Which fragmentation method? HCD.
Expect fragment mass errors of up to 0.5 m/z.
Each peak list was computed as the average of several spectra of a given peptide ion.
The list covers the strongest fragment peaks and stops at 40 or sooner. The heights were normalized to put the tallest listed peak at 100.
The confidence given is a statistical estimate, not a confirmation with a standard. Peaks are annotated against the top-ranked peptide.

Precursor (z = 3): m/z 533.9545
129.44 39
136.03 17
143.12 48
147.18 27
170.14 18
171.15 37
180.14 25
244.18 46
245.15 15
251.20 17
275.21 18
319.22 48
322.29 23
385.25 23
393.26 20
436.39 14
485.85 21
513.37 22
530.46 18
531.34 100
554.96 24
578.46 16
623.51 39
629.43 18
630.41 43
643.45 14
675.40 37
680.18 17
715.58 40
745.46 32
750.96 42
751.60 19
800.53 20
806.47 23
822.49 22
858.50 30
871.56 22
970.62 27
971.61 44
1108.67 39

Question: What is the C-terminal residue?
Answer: Residue: lysine (K).

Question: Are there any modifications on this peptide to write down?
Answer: No modification to report.

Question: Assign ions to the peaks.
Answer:
147.18,y1 +K
319.22,y3 +GD
531.34,y5 +PD
630.41,y6 +V
745.46,y7 +D
858.50,y8 +L
971.61,y9 +L
1108.67,y10 +H
554.96,y10^2
623.51,y11^2 +H
680.18,y12^2 +L
715.58,y13^2 +A
750.96,y14^2 +A
171.15,b2 +VA
629.43,b6
970.62,b9 +LLD
485.85,b9^2
244.18,y2-18
513.37,y5-18
143.12,a2

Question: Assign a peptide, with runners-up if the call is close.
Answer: VAALHHLLDVPDGDK (confidence 0.99)